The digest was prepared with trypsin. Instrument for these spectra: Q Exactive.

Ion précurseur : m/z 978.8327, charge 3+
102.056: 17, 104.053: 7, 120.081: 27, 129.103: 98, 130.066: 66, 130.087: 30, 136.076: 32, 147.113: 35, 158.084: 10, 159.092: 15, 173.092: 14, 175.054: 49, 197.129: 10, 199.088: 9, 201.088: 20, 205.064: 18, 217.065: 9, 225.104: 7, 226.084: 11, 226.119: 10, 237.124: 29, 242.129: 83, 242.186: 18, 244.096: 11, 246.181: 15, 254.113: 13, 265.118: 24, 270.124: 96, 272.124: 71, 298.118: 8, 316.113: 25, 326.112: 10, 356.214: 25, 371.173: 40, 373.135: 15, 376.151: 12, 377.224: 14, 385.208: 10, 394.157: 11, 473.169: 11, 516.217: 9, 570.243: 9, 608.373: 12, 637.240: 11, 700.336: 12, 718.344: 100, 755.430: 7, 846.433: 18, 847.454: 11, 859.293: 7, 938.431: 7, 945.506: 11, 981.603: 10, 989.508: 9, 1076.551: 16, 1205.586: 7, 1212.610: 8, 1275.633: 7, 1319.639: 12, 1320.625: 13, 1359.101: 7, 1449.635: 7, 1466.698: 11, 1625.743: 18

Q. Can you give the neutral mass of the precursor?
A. A neutral mass of 2933.476 Da follows from (m/z − 1.00728) × 3.

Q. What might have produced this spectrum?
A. EAALKLELLTEEQFNEMVKPEDMVK
Certainty: high

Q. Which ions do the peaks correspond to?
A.
718.344: y(6)
129.103: y(1)-H2O
272.124: b(3)
147.113: y(1)
130.087: y(1)-NH3
120.081: imm. F
201.088: b(2)
846.433: y(7)
102.056: a(1)
1076.551: y(9)
246.181: y(2)
173.092: a(2)
377.224: y(3)
254.113: b(3)-H2O
608.373: b(6)-H2O
700.336: y(6)-H2O
1319.639: y(11)
1466.698: y(12)
473.169: internal-PEDM
945.506: y(8)
981.603: b(9)
385.208: b(4)
755.430: b(7)
104.053: imm. M
1275.633: y(21)++
1205.586: y(10)